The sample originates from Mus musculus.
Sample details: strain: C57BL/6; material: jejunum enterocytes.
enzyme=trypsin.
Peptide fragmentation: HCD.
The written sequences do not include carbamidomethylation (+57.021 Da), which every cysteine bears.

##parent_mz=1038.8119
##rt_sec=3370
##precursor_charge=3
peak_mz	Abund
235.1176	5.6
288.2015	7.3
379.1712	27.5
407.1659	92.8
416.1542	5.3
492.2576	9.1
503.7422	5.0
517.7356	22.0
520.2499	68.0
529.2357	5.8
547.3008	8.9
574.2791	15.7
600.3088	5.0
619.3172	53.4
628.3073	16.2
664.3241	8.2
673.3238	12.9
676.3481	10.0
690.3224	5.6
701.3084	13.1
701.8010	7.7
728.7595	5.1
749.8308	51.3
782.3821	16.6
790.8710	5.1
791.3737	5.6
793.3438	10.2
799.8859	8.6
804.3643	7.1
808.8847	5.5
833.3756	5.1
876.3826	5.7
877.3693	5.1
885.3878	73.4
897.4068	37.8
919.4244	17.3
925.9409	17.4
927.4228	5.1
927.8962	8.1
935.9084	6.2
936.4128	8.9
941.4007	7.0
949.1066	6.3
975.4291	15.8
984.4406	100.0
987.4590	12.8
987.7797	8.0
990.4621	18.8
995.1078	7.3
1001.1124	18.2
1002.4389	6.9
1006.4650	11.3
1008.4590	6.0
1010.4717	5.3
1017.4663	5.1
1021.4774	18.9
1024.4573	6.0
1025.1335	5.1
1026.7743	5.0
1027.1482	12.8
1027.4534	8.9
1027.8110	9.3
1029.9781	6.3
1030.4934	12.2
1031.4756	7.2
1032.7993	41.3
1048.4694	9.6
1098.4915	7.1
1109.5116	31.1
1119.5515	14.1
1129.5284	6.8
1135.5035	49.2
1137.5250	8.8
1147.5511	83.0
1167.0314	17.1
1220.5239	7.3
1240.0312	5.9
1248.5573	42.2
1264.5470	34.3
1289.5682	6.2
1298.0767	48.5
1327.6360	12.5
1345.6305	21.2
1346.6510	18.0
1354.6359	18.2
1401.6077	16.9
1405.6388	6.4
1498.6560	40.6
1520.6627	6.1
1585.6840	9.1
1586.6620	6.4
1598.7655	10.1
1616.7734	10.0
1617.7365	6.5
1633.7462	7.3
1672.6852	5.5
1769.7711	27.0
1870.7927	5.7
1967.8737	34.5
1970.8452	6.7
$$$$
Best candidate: [Delta:H(2)C(2)]-EGGHIVYDHLPTPSSPHESENEECVRI, toss-up
Fragment ions: 235.1176: int(PH), 288.2015: y2, 379.1712: a4, 407.1659: b4, 416.1542: int(YDH), 492.2576: a5, 517.7356: b9++, 520.2499: b5, 529.2357: int(YDHL), 547.3008: y4, 574.2791: b10++, 619.3172: b6, 664.3241: b12-H2O++, 673.3238: b12++, 676.3481: y5, 701.3084: y11++, 749.8308: y12++, 782.3821: b7, 793.3438: y13++, 799.8859: b15-H2O++, 808.8847: b15++, 876.3826: y15-H2O++, 885.3878: y15++, 897.4068: b8, 919.4244: y7, 925.9409: b17++, 935.9084: y16++, 936.4128: y16++ isotope, 949.1066: y24+++, 975.4291: y17-H2O++, 984.4406: y17++, 990.4621: b18++, 1032.7993: parent-H2O+++, 1048.4694: y8, 1098.4915: b20++, 1109.5116: y19++, 1119.5515: a10, 1129.5284: b10-H2O, 1135.5035: y9, 1147.5511: b10, 1167.0314: y20++, 1240.0312: y21-NH3++, 1248.5573: y21++, 1264.5470: y10, 1289.5682: y22-NH3++, 1298.0767: y22++, 1327.6360: b12-H2O, 1354.6359: y23++, 1401.6077: y11, 1498.6560: y12, 1585.6840: y13, 1598.7655: b15-H2O, 1616.7734: b15, 1769.7711: y15, 1967.8737: y17